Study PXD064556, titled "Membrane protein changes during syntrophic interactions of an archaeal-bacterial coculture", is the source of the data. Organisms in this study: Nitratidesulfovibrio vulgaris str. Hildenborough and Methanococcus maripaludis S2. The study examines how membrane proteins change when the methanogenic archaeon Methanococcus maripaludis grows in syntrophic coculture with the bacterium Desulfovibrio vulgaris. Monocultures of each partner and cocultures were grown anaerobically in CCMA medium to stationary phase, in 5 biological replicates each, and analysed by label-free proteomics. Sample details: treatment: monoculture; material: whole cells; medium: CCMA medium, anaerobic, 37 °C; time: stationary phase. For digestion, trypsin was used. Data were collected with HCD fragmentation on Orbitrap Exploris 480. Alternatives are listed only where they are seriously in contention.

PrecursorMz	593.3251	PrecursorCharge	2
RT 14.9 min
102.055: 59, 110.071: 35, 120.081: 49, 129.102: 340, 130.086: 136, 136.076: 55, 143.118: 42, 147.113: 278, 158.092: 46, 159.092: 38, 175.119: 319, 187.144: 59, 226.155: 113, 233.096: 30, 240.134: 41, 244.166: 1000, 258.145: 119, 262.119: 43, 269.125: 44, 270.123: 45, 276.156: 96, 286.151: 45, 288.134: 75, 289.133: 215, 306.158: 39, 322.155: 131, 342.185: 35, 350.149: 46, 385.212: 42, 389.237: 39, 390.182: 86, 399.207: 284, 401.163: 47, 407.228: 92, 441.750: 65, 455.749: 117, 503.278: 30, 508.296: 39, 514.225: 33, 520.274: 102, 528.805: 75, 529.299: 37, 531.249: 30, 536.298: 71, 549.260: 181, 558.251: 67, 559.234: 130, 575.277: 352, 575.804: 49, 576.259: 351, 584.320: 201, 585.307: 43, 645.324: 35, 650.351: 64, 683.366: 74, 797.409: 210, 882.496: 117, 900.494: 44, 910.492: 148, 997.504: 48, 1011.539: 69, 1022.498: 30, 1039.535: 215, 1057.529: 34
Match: ERHIFNLEK
How sure: 99%
Mods: none; Formula: C53H84N16O15; Error: +4.6 ppm; Bond coverage: 7 of 8; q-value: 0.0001; Organism: Methanococcus maripaludis
Fragment assignments: 102.055 [a1+], 110.071 [Imm-H], 120.081 [Imm-F], 129.102 [y1-H2O+], 130.086 [y1-NH3+], 147.113 [y1+], 258.145 [y2-H2O+], 269.125 [b2-NH3+], 276.156 [y2+], 286.151 [b2+], 342.185 [b5++], 389.237 [y3+], 399.207 [b6++], 441.750 [y7-H2O++], 455.749 [b7++], 503.278 [y4+], 520.274 [b8++], 528.805 [y8++], 536.298 [b4+], 584.320 [precursor-H2O++], 650.351 [y5+], 683.366 [b5+], 797.409 [b6+], 882.496 [a7+], 900.494 [y7+], 910.492 [b7+], 1011.539 [a8+], 1022.498 [b8-NH3+], 1039.535 [b8+]